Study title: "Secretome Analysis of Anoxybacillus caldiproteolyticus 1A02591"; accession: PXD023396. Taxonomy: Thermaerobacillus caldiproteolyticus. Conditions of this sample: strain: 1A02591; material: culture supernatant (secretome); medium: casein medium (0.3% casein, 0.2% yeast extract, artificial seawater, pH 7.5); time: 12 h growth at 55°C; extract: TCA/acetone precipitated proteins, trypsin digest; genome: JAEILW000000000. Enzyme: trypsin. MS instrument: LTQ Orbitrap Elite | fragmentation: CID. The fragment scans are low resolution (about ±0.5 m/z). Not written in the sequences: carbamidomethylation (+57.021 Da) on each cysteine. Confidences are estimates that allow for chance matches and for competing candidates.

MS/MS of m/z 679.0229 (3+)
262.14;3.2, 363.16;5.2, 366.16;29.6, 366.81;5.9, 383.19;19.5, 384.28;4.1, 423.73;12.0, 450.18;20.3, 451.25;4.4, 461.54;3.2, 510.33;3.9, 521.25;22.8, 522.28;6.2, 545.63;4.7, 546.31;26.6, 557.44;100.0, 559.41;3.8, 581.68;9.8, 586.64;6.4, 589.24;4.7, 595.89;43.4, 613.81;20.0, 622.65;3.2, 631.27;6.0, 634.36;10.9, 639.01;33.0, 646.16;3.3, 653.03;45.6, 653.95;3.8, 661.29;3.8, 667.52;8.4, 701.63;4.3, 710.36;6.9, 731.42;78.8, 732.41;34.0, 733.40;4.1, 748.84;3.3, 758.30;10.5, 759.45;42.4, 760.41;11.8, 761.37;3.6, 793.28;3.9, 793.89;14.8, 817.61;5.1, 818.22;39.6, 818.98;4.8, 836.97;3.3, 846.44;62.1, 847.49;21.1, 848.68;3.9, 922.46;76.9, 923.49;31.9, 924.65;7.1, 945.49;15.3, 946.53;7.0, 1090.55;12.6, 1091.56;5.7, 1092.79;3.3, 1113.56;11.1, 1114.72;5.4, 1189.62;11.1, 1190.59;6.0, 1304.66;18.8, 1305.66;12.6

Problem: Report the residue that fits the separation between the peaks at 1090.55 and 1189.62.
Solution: The two peaks differ by 99.07; this matches valine (V), residue mass 99.07.

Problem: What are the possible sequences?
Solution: KLSEMGIYPAVDPLASTSR (confidence 0.99)

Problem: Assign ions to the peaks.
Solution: y11++ 557.44, y7 731.42, b8 922.46, y8 846.44, b12++ 653.03, b7 759.45, y7 13C 732.41, y12++ 639.01, b8 13C 923.49, y7++ 366.16, y5 521.25, y8 13C 847.49, y4 450.18, b12 1304.66, y9 945.49, b15++ 793.89, b10 1090.55, b12 13C 1305.66, y8++ 423.73, b7 13C 760.41, b11 1189.62, y11 1113.56, y6 634.36, b14++ 758.30, y9 13C 946.53, y5 13C 522.28, b11 13C 1190.59, b10 13C 1091.56, y11 13C 1114.72, y3 363.16, b5 589.24, y4 13C 451.25, b9++ 510.33, b16++ 836.97, b14-H2O++ 748.84, y2 262.14

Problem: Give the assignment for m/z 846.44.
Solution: The identity of the m/z 846.44 peak is y8: the last 8 residues (DPLASTSR), charge 1+.